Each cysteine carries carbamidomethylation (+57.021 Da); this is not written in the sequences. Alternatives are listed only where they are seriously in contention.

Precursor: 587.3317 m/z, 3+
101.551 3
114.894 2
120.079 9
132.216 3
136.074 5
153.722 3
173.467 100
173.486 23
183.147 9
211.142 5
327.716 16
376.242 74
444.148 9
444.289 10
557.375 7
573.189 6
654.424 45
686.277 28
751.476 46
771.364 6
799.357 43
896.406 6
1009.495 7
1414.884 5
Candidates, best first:
#1 LPCGEEIPLPPIVLGR (almost certain, 99%)
Modified residues: only the fixed ones; Elemental formula: C80H134N20O22S; Theoretical neutral mass: 1758.9702 Da; Bond coverage: 8 of 15; Residues the ladder does not order: L1-P2, C3-E6, V13-R16
Identified fragments: 444.289: y4; 557.375: y5; 654.424: y6; 327.716: y6²⁺; 751.476: y7; 376.242: y7²⁺; 211.142: b2; 686.277: b6; 799.357: b7; 896.406: b8; 1009.495: b9; 183.147: a2; 771.364: a7; 444.148: internal PCGE; 573.189: internal PCGEE

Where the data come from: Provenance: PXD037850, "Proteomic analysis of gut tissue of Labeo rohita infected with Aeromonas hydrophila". organism=Labeo rohita. The sample: material: intestine tissue; treatment: vehicle (PBS injection); time: 48 hours post infection. Proteins were cut into peptides with trypsin. Spectra from Orbitrap Fusion, fragmentation method HCD.